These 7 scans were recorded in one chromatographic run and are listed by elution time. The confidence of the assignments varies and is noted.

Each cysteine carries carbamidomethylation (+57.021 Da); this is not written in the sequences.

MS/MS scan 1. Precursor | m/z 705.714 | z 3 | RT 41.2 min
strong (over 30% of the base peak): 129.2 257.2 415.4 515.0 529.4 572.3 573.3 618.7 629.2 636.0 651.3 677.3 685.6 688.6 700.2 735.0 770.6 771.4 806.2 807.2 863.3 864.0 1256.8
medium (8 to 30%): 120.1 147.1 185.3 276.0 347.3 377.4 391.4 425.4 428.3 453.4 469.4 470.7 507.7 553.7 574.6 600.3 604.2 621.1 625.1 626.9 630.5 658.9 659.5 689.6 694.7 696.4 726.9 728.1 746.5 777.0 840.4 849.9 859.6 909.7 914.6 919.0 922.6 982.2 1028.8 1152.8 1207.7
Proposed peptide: FDKNAAVLIN(+0.98)NQKEPVGTR
Confidence: 0.85
Also possible: FDKNAAVLINN(+0.98)QKEPVGTR (0.10)
Localization is not certain.
Elemental formula: C92H151N27O30
Protein's organism: Methylorubrum extorquens
Fragment assignments for the leading candidate: y5 529.4, y16 2+ 863.3, y11 2+ 629.2, y14 2+ 770.6, y12 2+ 685.6, y17 3+ 618.7, y13 2+ 735.0, y10 2+ 572.3, y15 2+ 806.2, y9 2+ 515.0, y11 1256.8, immonium F 120.1, y8 914.6, b8 859.6, b7 746.5, y2 276.0

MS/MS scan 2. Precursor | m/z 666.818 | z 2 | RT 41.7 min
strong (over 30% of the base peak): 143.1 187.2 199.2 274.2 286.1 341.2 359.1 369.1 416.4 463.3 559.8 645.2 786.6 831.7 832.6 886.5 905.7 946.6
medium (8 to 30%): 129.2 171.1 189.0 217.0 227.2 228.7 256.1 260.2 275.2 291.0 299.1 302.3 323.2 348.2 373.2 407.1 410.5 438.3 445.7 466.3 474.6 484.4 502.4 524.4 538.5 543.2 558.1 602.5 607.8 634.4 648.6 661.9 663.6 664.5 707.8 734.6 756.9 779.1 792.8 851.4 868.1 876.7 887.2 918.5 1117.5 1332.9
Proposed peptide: ESGIDPASLN(+0.98)GSGK
Confidence: 0.98
Elemental formula: C54H89N15O24
Fragment assignments: y9 831.7, y5 463.3, y9 2+ 416.4, b2-H2O 199.2, y9 M+1 832.6, y10 946.6, b3 274.2, b4-H2O 369.1, b5-H2O 484.4, b2 217.0, y4 348.2, y7 663.6, b5 502.4, y8 734.6, b3-H2O 256.1, y1-H2O 129.2, a2 189.0, y13 2+ 602.5

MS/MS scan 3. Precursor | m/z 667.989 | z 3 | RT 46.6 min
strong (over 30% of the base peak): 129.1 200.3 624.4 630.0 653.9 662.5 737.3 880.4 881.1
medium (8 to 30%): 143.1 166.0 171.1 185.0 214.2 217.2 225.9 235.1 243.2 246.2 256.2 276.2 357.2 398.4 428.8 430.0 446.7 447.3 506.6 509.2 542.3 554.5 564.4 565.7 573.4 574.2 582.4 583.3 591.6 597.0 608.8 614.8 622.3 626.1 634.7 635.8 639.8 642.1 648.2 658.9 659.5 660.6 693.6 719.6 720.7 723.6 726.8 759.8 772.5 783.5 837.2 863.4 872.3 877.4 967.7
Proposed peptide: (+43.01)-AKSEASSSFGDDRVFVEK
Confidence: 0.30
Also possible: another sequence or form (0.70)
Fragment assignments: y16 2+ 880.4, y1-H2O 129.1, y17 3+ 630.0, y13 2+ 737.3, y12 2+ 693.6, y14 2+ 772.5, b2 243.2, y3-H2O 357.2, y15 2+ 837.2, y2 276.2

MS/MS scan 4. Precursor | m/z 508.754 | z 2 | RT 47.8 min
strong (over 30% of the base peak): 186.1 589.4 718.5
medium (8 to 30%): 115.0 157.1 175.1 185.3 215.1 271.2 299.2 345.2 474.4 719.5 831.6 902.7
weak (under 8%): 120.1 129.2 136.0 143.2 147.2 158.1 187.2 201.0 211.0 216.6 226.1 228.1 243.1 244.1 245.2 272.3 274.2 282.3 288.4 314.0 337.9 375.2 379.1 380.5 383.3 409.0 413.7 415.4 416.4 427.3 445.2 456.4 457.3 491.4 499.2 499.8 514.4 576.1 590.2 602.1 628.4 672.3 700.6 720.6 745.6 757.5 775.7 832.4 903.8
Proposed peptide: (+43.01)-AAIEDEAVR
Confidence: 0.85
Also possible: another sequence or form (0.15)
Elemental formula: C41H69N13O17
Fragment assignments: y6 718.5, b2 186.1, y5 589.4, b1 115.0, y4 474.4, y6 M+1 719.5, y7 831.6, y1-H2O 157.1, y1 175.1, y8 902.7, b3 299.2, a3 271.2, y3 345.2, y5 M+1 590.2, y4-NH3 457.3, y2 274.2, y7 M+1 832.4, y4-H2O 456.4, b6 672.3, y8 M+1 903.8

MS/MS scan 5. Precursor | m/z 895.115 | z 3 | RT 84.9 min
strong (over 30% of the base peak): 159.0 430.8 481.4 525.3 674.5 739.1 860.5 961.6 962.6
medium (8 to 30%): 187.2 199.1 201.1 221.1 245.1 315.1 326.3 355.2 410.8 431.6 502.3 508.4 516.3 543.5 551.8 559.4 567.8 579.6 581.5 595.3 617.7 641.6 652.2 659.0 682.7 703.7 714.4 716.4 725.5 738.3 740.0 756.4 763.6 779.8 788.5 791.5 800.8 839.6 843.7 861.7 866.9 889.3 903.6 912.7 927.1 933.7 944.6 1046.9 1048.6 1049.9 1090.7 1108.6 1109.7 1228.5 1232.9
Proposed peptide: WAIHPSQIDLAN(+0.98)EVFTPSEAEVTK
Confidence: 0.80
Also possible: WAIHPSQ(+0.98)IDLANEVFTPSEAEVTK (0.10)
Localization is not certain.
Protein's organism: Methylorubrum extorquens
Fragment assignments for the leading candidate: y8 860.5, b13 2+ 739.1, y8 2+ 430.8, y9 2+ 481.4, b12 2+ 674.5, immonium W 159.0, y9 961.6, b14 2+ 788.5, y8 M+1 861.7, b10 2+ 581.5, b16-H2O 2+ 903.6, y10 1108.6, b4 508.4, b8 933.7, b11 1232.9, b16 2+ 912.7, precursor-H2O 3+ 889.3, b9 1048.6, b7 2+ 410.8, y10-H2O 1090.7

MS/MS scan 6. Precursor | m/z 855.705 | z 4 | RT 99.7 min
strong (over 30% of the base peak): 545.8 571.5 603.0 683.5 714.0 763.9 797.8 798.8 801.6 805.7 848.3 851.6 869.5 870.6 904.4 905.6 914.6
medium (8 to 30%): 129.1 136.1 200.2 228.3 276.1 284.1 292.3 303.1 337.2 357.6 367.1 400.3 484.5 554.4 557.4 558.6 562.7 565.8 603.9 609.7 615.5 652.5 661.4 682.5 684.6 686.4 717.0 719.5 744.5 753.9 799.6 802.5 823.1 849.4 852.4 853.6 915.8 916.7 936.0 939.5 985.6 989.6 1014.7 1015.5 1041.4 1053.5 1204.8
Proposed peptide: QPQFSPLKMEEQVAVIYAGVN(+0.98)GYLDKLPVGK
Confidence: 0.45
Also possible: another sequence or form (0.55)
Fragment assignments: y15 2+ 797.8, y17 2+ or b16-H2O 2+ 904.4, y8 869.5, y11 2+ or y17 3+ 603.0, b3-NH3 337.2, y18 2+ 939.5, y3 303.1, immonium Y 136.1, y12 2+ 652.5, y11 1204.8, y4 400.3, y1-H2O 129.1, y20 2+ 1053.5

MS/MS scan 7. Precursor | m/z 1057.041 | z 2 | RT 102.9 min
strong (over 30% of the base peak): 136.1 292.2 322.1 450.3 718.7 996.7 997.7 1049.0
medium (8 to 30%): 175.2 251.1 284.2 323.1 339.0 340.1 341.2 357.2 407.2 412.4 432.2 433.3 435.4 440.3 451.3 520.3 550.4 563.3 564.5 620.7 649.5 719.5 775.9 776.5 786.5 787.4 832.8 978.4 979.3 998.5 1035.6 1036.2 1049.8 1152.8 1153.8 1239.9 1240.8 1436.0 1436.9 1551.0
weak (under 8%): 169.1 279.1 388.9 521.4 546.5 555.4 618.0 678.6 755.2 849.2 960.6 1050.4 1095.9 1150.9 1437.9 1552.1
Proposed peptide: (+43.01)-DYQLDPVSGVPLHVDFLR
Confidence: 0.75
Also possible: another sequence or form (0.25)
Fragment assignments: y13 2+ 718.7, y8 996.7, y8 M+1 997.7, b3 450.3, b2 322.1, immonium Y 136.1, y13 1436.0, b4 563.3, y13 M+1 1436.9, y17 2+ 978.4, y10 1152.8, y11 1239.9, y3 435.4, y14 1551.0, b3-H2O 432.2, y5 649.5, y11 2+ 620.7, y15 2+ 832.8, y1 175.2, y4 550.4, b4 M+1 564.5, y10 M+1 1153.8, y6 786.5, b3 M+1 451.3, y14 M+1 1552.1, b5 678.6, y9 1095.9, b4-NH3 546.5

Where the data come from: Sampled organism(s): Methylorubrum extorquens PA1. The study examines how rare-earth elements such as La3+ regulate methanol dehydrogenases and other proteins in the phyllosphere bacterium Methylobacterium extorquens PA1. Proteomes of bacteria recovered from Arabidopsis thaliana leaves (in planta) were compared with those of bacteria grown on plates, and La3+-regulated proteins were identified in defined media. Protein cleavage by trypsin. Tandem mass spectra were obtained on Orbitrap Fusion by means of HCD fragmentation. Fragments were measured at unit resolution, so match them within 0.5 m/z.